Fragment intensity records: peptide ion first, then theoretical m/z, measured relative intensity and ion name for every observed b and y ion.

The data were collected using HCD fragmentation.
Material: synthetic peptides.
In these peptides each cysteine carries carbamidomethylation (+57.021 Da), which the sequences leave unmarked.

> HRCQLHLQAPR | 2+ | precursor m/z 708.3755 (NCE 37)
x=175.119; i=69; id=y1
x=272.172; i=41; id=y2
x=294.167; i=38; id=b2
x=343.209; i=28; id=y3
x=416.703; i=58; id=b6²⁺
x=471.267; i=27; id=y4
x=473.245; i=33; id=b7²⁺
x=537.275; i=25; id=b8²⁺
x=572.793; i=16; id=b9²⁺
x=584.352; i=28; id=y5
x=639.846; i=27; id=y10²⁺
x=695.341; i=26; id=b5
x=721.410; i=53; id=y6
x=832.399; i=18; id=b6
x=834.494; i=22; id=y7
x=962.553; i=29; id=y8
x=1073.542; i=28; id=b8
x=1122.584; i=100; id=y9

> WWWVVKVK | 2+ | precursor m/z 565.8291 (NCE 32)
x=147.113; i=15; id=y1
x=246.181; i=10; id=y2
x=373.166; i=34; id=b2
x=374.276; i=17; id=y3
x=379.750; i=1; id=y6²⁺
x=472.789; i=4; id=y7²⁺
x=473.345; i=20; id=y4
x=559.245; i=6; id=b3
x=572.413; i=28; id=y5
x=658.314; i=2; id=b4
x=757.382; i=1; id=b5
x=758.492; i=100; id=y6
x=944.572; i=22; id=y7
x=984.545; i=10; id=b7

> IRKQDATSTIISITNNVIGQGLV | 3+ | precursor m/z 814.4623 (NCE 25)
x=118.086; i=11; id=y1
x=231.170; i=11; id=y2
x=270.192; i=4; id=b2
x=288.192; i=8; id=y3
x=473.272; i=16; id=y5
x=501.272; i=7; id=b9²⁺
x=557.814; i=41; id=b10²⁺
x=586.356; i=15; id=y6
x=614.356; i=32; id=b11²⁺
x=657.872; i=26; id=b12²⁺
x=714.414; i=19; id=b13²⁺
x=764.938; i=12; id=b14²⁺
x=878.981; i=28; id=b16²⁺
x=928.515; i=71; id=b17²⁺
x=985.057; i=77; id=b18²⁺
x=1013.568; i=18; id=b19²⁺
x=1014.558; i=18; id=y10
x=1077.598; i=40; id=b20²⁺
x=1106.108; i=100; id=b21²⁺
x=1114.621; i=5; id=b10
x=1162.650; i=18; id=b22²⁺
x=1214.674; i=7; id=y12

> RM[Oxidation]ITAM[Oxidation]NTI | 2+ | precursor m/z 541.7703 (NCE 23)
x=132.102; i=2; id=y1
x=233.150; i=9; id=y2
x=347.193; i=3; id=y3
x=368.678; i=6; id=b6²⁺
x=417.228; i=5; id=b3
x=425.699; i=11; id=b7²⁺
x=476.223; i=100; id=b8²⁺
x=494.228; i=2; id=y4
x=518.276; i=6; id=b4
x=565.265; i=1; id=y5
x=589.313; i=8; id=b5
x=666.313; i=1; id=y6
x=736.348; i=19; id=b6
x=850.391; i=14; id=b7
x=951.439; i=6; id=b8

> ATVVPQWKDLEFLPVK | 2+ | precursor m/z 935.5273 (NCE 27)
x=147.113; i=7; id=y1
x=173.092; i=4; id=b2
x=246.181; i=1; id=y2
x=272.160; i=30; id=b3
x=343.234; i=60; id=y3
x=371.229; i=21; id=b4
x=456.318; i=6; id=y4
x=468.282; i=1; id=b5
x=603.386; i=5; id=y5
x=634.338; i=2; id=b11²⁺
x=701.890; i=2; id=y11²⁺
x=707.872; i=3; id=b12²⁺
x=732.429; i=2; id=y6
x=750.417; i=100; id=y12²⁺
x=782.420; i=3; id=b7
x=799.951; i=19; id=y13²⁺
x=845.513; i=6; id=y7
x=849.485; i=4; id=y14²⁺
x=900.009; i=1; id=y15²⁺
x=960.540; i=6; id=y8
x=1025.542; i=3; id=b9
x=1088.635; i=7; id=y9
x=1138.625; i=2; id=b10
x=1267.668; i=4; id=b11
x=1274.714; i=8; id=y10
x=1402.773; i=3; id=y11
x=1414.737; i=3; id=b12
x=1499.826; i=79; id=y12
x=1527.821; i=12; id=b13
x=1598.894; i=2; id=y13